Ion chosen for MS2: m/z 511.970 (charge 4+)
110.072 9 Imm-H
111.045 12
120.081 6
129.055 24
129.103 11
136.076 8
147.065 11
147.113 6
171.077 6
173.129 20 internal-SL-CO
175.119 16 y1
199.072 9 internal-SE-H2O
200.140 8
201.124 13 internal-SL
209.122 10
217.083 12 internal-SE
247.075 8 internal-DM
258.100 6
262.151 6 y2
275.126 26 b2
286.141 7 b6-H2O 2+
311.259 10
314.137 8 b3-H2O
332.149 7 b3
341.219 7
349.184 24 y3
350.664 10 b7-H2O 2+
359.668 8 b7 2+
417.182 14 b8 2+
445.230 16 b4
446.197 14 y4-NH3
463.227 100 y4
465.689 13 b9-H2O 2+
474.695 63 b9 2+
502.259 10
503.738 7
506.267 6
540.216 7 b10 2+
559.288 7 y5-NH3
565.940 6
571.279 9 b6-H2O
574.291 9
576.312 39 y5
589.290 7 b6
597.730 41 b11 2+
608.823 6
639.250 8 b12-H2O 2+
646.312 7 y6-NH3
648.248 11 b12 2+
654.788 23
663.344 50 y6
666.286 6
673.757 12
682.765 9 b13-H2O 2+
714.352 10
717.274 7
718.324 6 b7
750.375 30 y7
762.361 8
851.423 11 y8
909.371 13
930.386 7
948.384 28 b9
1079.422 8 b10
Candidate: HHGLGSEDDMDTSSLNSSR - 0.90
PTMs: none; Molecular formula: C79H125N27O35S; Calculated mass: 2043.8552 Da; Protein's organism: Homo sapiens

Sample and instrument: Taxonomy: Homo sapiens. Fragmentation used: HCD.